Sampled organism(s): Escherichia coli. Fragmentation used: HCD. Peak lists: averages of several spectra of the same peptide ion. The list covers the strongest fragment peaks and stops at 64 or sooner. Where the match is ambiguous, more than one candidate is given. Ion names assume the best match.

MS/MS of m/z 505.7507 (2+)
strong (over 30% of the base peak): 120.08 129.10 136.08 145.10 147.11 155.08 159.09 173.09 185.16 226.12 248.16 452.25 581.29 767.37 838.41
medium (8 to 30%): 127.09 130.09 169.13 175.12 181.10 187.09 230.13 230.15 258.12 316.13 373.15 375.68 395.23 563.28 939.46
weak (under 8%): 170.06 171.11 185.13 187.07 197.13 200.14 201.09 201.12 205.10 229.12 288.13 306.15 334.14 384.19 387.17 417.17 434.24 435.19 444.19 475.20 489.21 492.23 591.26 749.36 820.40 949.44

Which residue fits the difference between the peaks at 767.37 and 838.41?
Gap 71.04: alanine (A), residue mass 71.04.

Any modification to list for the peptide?
None.

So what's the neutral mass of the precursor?
The neutral mass is 1009.487 Da, from (m/z − 1.00728) × 2.

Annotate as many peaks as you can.
120.08  imm. F
129.10  y(1)-H2O
130.09  y(1)-NH3
145.10  a(2)
147.11  y(1)
155.08  b(2)-H2O
159.09  imm. W
173.09  b(2)
187.07  int. EG
205.10  int. GF
226.12  b(3)-H2O
230.13  int. AW-CO
230.15  y(2)-H2O
248.16  y(2)
258.12  int. AW
288.13  int. WE-CO
306.15  int. GFT
316.13  int. WE
334.14  int. EGF
373.15  int. WEG
375.68  y(6)-NH3 2+
384.19  y(6) 2+
387.17  int. AWE
395.23  y(3)
434.24  y(4)-H2O
435.19  int. EGFT
444.19  int. AWEG
452.25  y(4)
563.28  y(5)-H2O
581.29  y(5)
749.36  y(6)-H2O
767.37  y(6)
820.40  y(7)-H2O
838.41  y(7)
939.46  y(8)

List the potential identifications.
ATAWEGFTK
ID confidence: very high, 99%

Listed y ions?
y1, y2, y3, y4, y5, y6, y7 and y8.